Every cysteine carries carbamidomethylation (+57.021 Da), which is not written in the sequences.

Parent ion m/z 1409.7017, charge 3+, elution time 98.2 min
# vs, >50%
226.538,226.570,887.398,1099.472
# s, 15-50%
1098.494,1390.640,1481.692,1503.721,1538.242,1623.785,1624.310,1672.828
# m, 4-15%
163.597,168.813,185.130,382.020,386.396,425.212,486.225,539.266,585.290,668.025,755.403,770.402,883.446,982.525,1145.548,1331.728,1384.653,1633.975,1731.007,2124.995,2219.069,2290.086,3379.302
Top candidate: AIADDVGLQVAVLPTTASTDAPCSALSVIYKPN(deam)GEFESYR
Est. probability: 90%
Modifications: deamidation on N33; Chemical formula: C186H292N46O64S; Precursor error: +2.4 ppm; Explained intensity: 44%; Cleavages seen: 13 of 39; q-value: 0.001; Protein match: Alcohol dehydrogenase iron-type/glycerol dehydrogenase GldA domain-containing protein (FOMPIDRAFT_1024639, S8FJF4); Protein positions: 109-148; Precursor neutral mass: 4226.083 Da
Peak identities: {"y(9)": 1099.472, "y(7)": 887.398, "y(27)^2+": 1481.692, "y(12)": 1503.721, "y(11)": 1390.640, "y(31)^2+": 1672.828, "y(28)^2+": 1538.242, "b(9)": 883.446, "b(10)": 982.525, "b(2)": 185.130, "b(5)": 486.225, "b(8)": 755.403, "b(6)": 585.290, "y(3)": 425.212}

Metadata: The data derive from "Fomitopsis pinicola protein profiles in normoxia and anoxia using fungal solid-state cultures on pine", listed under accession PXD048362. Sampled organism(s): Fomitopsis pinicola. Peptides were produced with trypsin as the protease. Data were collected on Orbitrap Exploris 480.